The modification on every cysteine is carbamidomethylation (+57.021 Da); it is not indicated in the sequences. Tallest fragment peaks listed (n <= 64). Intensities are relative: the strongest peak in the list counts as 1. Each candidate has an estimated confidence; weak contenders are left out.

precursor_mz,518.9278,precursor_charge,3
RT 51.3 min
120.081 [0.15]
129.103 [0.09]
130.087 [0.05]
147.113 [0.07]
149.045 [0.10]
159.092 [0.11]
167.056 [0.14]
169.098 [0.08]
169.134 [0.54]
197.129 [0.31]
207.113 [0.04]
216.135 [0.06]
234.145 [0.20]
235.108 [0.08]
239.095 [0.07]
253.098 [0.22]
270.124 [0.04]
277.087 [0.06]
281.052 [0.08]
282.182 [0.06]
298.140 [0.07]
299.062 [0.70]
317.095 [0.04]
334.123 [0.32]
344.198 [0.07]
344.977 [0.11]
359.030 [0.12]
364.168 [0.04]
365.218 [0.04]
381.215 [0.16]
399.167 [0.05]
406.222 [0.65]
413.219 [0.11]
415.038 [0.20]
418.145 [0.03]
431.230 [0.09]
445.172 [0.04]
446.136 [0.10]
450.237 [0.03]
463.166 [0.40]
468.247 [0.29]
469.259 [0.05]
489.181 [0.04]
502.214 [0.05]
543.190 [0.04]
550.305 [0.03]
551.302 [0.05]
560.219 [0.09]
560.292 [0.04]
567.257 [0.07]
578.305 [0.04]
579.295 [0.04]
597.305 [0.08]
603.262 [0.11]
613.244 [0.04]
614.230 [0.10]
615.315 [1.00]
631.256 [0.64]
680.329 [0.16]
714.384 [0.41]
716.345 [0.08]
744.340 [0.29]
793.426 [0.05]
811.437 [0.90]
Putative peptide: WM[Oxidation]EPAIPVFSFSK (confident, 99%)
Formula: C75H107N15O19S
Theoretical neutral mass: 1553.7588 Da
Organism: Homo sapiens
Measured neutral mass: 1553.762 Da
Residues whose order the peaks leave open: W1-M2
Fragment annotation: y5 (615.315); y7 (811.437); y7^2 (406.222); b5 (631.256); internal PV-CO (169.134); y6 (714.384); b3 (463.166); b2 (334.123); internal PV (197.129); b6 (744.340); y4 (468.247); y2 (234.145); y3 (381.215); imm F (120.081); a5 (603.262); imm W (159.092); y1-H2O (129.103); internal PVFS (431.230); b4 (560.219); a6 (716.345); internal FS (235.108); internal PA (169.098); y5-H2O (597.305); y1 (147.113); internal EPA (298.140); b5-CH4SO (567.257); internal PVF (344.198); internal PAI (282.182); y2-H2O (216.135); internal M[Oxidation]E (277.087); b3-CH4SO (399.167); y7-H2O (793.426); y1-NH3 (130.087); b5-H2O (613.244); b2-CH4SO (270.124); internal FS-CO (207.113); y4-H2O (450.237)

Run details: The sample derives from Homo sapiens. Enzyme: trypsin. Fragmentation used: HCD.